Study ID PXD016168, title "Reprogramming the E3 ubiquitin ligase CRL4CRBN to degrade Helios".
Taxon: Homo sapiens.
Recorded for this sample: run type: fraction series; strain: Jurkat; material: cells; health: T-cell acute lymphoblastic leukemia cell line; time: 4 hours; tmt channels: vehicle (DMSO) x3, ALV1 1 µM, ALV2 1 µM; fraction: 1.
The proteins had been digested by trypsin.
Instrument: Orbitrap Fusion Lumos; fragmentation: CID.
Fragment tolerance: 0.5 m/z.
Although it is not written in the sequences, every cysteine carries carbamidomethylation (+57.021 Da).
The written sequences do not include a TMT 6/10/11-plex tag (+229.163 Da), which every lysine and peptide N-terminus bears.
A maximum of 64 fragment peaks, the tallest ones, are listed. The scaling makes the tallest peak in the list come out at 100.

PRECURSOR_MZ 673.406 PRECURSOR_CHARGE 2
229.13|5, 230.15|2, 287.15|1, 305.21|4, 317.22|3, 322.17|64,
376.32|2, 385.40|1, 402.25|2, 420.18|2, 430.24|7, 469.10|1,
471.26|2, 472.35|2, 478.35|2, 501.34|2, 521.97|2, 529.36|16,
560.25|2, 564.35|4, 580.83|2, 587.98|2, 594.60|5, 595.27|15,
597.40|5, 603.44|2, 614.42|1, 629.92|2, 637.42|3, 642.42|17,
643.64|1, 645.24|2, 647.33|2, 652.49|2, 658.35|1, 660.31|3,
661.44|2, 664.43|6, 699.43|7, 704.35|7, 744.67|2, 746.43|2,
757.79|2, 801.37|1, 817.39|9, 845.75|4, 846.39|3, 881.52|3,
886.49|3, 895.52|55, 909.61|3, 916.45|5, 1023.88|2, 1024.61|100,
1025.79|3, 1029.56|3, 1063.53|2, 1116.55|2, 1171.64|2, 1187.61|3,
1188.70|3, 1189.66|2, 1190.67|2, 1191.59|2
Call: SLVIGPLDFR (prob. 0.99)
Modifications: only the fixed ones
Elemental formula: C60[13C]4H105N14[15N]O16
Calculated monoisotopic mass: 1344.7968 Da
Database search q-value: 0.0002
Organism: Homo sapiens
Order not fixed by the main ion series: P6-L7
Peak identities:
ion	m/z
y2	322.17
y5	647.33
y6	704.35
y7	817.39
y8	916.45
y9	1029.56
b1	317.22
b2	430.24
b3	529.36
b4	642.42
b5	699.43
b7	909.61
b8	1024.61
b9	1171.64
y2-17	305.21
a3	501.34
a7	881.52
precursor-18(2+)	664.43
b8 M+1	1025.79